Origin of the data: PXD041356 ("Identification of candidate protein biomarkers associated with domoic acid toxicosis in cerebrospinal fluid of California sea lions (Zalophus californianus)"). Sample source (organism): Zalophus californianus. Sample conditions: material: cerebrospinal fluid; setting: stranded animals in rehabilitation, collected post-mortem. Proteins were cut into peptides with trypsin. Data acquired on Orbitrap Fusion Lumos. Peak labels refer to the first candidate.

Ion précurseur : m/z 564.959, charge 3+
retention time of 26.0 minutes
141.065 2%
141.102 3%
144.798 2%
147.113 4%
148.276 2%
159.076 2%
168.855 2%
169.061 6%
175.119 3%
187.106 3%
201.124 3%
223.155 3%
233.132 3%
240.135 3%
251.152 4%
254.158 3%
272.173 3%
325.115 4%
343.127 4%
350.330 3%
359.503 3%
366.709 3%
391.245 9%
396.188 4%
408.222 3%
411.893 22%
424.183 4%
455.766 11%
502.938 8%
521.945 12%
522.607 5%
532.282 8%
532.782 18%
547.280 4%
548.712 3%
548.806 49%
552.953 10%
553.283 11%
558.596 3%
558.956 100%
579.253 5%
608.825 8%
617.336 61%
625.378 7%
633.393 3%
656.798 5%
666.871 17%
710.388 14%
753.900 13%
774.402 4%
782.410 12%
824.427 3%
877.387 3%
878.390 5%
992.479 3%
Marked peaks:
159.076  a2
169.061  b2-H2O
175.119  y1
272.173  y2
343.127  b4-H2O
391.245  y6^2+
455.766  y7^2+
502.938  y12^3+
521.945  y13^3+
548.806  y8^2+
558.956  prec-H2O^3+
579.253  b6-H2O
608.825  y9-NH3^2+
617.336  y9^2+
625.378  y5
666.871  y10^2+
710.388  y11^2+
753.900  y12^2+
782.410  y13^2+
Putative peptide: EGSSVHWERPQKPR (0.99)
Elemental formula: C73H113N25O22
Calculated monoisotopic mass: 1691.8492 Da
Matched intensity: 66%
Residues whose order the peaks leave open: P10-K12